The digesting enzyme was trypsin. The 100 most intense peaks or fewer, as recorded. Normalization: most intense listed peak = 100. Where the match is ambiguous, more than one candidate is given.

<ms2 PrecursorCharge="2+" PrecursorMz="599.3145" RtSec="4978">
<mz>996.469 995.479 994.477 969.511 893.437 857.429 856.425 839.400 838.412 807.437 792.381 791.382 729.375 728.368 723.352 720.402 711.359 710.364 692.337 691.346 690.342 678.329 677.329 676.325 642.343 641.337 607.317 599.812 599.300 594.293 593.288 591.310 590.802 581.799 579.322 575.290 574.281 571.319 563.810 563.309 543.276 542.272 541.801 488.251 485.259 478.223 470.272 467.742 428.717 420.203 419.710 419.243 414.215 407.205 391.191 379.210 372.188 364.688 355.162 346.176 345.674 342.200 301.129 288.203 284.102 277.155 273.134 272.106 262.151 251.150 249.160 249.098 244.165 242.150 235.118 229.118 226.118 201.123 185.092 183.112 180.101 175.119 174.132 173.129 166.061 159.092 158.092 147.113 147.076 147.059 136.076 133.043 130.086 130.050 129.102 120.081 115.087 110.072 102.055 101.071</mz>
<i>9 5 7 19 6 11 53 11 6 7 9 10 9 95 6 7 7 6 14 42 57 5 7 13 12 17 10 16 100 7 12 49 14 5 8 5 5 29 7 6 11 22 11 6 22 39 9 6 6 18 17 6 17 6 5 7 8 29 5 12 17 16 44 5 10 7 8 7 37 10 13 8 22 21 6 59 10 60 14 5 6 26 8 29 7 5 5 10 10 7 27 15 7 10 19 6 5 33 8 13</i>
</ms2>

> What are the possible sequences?
* DLLQHLSESR [very strong, 99%]

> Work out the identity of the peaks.
728.368 y6, 201.123 a2, 229.118 b2, 856.425 y7, 591.310 y5, 478.223 y4, 262.151 y2, 110.072 Imm-H, 364.688 y6^2, 175.119 y1, 485.259 y8^2, 242.150 int(LQ), 969.511 y8, 420.203 y7-NH3^2, 419.710 y7-H2O^2, 342.200 b3, 590.802 precursor-NH3^2, 101.071 Imm-Q, 541.801 y9^2, 839.400 y7-NH3, 857.429 y7 13C, 607.317 b5, 251.150 int(HL), 729.375 y6 13C, 579.322 a5, 102.055 Imm-E, 720.402 b6, 379.210 int(LQH), 807.437 b7, 710.364 y6-H2O, 838.412 y7-H2O, 428.717 y7^2, 158.092 y1-NH3, 574.281 y5-NH3, 391.191 y3